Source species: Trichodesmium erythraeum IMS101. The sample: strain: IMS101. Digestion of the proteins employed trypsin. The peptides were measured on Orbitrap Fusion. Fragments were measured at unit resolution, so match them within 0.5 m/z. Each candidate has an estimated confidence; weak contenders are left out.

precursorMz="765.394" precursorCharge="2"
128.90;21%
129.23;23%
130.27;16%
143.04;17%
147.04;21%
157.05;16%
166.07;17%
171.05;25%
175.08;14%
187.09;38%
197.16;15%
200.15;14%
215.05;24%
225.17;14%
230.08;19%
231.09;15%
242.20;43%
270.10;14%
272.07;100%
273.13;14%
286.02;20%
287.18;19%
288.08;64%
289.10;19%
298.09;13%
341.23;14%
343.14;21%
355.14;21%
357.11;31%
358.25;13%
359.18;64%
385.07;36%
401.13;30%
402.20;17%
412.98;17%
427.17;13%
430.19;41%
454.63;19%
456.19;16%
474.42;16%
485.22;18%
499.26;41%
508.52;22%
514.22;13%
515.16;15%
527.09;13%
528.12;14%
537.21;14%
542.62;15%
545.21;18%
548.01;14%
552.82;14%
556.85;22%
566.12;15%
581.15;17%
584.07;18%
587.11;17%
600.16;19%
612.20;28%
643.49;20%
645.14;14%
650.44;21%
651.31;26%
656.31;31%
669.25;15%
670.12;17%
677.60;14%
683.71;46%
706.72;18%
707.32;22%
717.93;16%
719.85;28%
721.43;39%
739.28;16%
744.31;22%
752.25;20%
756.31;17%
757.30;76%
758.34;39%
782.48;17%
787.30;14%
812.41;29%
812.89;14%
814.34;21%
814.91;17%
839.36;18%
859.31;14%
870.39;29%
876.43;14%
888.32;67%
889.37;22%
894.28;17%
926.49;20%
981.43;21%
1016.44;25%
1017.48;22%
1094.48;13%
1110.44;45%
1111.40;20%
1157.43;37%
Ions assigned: 147.04 [y1], 888.32 [y9], 1016.44 [y10], 288.08 [b3], 401.13 [b4], 514.22 [b5], 1157.43 [b12], 242.20 [y2-H2O], 814.34 [y8-NH3], 870.39 [y9-H2O], 270.10 [b3-H2O], 739.28 [b8-NH3], 889.37 [y9 iso1]
Leading candidate: GDDLLKGGDGNDILK (very high, 99%)
Formula: C64H108N18O25
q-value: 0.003
Stretches of unproven order: G1-D3, G7-D12